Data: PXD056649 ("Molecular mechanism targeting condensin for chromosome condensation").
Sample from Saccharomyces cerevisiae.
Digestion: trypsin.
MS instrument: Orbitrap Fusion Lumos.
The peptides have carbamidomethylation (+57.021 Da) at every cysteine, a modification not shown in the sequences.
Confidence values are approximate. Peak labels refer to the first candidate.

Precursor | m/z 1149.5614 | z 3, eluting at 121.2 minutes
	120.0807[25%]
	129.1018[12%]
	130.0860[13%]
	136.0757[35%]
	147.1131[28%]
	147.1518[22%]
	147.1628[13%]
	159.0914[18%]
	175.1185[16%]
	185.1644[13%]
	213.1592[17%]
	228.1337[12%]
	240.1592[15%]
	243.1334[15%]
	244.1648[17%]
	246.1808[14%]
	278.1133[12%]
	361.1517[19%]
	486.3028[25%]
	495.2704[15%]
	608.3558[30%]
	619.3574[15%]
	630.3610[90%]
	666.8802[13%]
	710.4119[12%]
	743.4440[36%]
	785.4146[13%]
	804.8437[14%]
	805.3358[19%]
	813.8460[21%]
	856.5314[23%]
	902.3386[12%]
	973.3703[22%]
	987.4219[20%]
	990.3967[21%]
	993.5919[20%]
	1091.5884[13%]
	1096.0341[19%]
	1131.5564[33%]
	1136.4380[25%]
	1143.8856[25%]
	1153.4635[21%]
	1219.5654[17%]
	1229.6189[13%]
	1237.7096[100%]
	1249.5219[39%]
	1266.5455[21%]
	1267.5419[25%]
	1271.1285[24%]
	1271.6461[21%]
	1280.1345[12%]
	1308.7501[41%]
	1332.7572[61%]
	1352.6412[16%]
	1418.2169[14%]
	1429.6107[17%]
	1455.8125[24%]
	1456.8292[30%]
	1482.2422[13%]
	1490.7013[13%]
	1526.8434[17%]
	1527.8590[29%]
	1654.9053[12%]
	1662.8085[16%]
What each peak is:
mz,ion
120.0807,immonium F
129.1018,y1-H2O
130.0860,y1-NH3
136.0757,immonium Y
147.1131,y1
159.0914,immonium W
246.1808,y2
278.1133,int. YN
361.1517,b3
495.2704,int. PFHL
608.3558,int. PFHLL
619.3574,y10^2
630.3610,y5
743.4440,y6
813.8460,b13-H2O^2
856.5314,y7
902.3386,b7-NH3
973.3703,b8-NH3
987.4219,b16-NH3^2
990.3967,b8
993.5919,y8
1136.4380,b9-NH3
1153.4635,b9
1237.7096,y10
1249.5219,b10-NH3
1266.5455,b10
1267.5419,b10 M+1
1308.7501,y11
1429.6107,b11
1455.8125,y12
1526.8434,y13
1527.8590,y13 M+1
1654.9053,y14
Sequence: QMTYEEHAYIYNTFQAFAPFHLLPTWVK via the M+1 peak - 0.85
Chemical formula: C166H229N37O42S; Calculated monoisotopic mass: 3444.6642 Da; Order not fixed by the main ion series: Q1-T3, Y4-A8, N12-F14, P19-F20, P24-W26